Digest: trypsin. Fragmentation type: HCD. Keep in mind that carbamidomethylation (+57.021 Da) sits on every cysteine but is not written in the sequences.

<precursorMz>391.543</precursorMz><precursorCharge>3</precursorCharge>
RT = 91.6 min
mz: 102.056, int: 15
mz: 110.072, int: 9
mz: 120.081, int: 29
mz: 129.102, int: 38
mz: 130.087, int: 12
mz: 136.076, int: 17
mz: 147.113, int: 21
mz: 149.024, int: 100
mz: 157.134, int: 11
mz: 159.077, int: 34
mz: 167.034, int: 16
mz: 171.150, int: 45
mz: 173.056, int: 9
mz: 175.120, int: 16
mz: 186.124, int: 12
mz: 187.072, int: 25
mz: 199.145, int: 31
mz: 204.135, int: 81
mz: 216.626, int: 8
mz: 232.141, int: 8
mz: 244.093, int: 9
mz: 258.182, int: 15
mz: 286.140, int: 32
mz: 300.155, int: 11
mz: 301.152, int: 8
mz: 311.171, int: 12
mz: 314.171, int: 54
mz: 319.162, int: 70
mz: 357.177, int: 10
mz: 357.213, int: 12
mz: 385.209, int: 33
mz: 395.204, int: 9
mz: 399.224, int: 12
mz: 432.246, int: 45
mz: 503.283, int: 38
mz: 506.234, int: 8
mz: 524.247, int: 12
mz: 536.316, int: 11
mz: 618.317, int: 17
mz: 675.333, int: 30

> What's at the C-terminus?
Lysine (K).

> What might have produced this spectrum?
VVDALGN[Deamidated]AIDGK, 99%

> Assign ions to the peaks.
| m/z | ion |
|---|---|
| 129.10 | y1-H2O |
| 130.09 | y1-NH3 |
| 147.11 | y1 |
| 159.08 | int DA-CO |
| 171.15 | a2 |
| 173.06 | int GN[Deamidated] |
| 186.12 | y2-H2O |
| 187.07 | int DA |
| 199.15 | b2 |
| 204.14 | y2 |
| 216.63 | y4^2 |
| 244.09 | int GN[Deamidated]A |
| 286.14 | int VDA |
| 300.16 | int DAL |
| 301.15 | y3-H2O |
| 314.17 | b3 |
| 319.16 | y3 |
| 357.18 | int DALG |
| 357.21 | a4 |
| 385.21 | b4 |
| 399.22 | int VDAL |
| 432.25 | y4 |
| 503.28 | y5 |
| 618.32 | y6 |
| 675.33 | y7 |

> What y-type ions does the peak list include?
y1, y2, y3, y4, y5, y6 and y7.

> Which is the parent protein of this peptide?
ATP synthase F(1) complex subunit alpha, mitochondrial (ATP5F1A, P25705), residues 150 to 161.

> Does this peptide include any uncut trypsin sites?
There are none.

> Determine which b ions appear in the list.
b2, b3 and b4.